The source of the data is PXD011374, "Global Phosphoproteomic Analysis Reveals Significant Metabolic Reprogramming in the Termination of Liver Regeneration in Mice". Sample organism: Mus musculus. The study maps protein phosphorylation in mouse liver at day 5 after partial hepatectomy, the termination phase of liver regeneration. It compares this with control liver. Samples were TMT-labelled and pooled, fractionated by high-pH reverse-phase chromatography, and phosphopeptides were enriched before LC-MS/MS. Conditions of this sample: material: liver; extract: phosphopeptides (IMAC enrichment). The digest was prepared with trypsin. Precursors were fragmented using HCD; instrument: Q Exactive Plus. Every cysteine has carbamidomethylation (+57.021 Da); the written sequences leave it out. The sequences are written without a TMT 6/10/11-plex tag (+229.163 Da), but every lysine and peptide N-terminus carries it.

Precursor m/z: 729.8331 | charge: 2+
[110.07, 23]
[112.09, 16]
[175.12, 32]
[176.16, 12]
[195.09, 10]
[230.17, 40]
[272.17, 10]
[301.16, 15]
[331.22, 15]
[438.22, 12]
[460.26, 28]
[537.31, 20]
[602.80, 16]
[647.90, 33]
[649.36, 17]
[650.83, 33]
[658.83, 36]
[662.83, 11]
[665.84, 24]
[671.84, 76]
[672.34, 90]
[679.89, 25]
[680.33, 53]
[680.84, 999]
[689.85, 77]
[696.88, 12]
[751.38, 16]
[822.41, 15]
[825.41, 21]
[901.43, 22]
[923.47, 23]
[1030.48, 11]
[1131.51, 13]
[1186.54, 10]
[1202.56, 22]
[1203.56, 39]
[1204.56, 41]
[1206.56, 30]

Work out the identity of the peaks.
680.84 (precursor-H3PO4²⁺) | 230.17 (cleaved tag) | 175.12 (y1) | 460.26 (b2) | 923.47 (b6) | 110.07 (H immonium) | 901.43 (y8-H3PO4) | 112.09 (R-NH3 immonium) | 751.38 (b4) | 822.41 (b5) | 331.22 (b1) | 301.16 (y3-H3PO4) | 438.22 (y4-H3PO4) | 1030.48 (y9-H3PO4) | 195.09 (internal-HG)

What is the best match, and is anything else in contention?
TEYQATHGS[Phospho]R (prob. 99%)

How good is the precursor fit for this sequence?
The error is +0.9 ppm, given a calculated m/z of 729.8324.

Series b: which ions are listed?
b1, b2, b4, b5 and b6.

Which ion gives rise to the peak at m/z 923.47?
The peak at m/z 923.47 is assigned to b6, which represents the first 6 residues (TEYQAT), charge 1+.

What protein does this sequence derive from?
Band 4.1-like protein 4B (Epb41l4b, Q9JMC8), residues 393 to 402.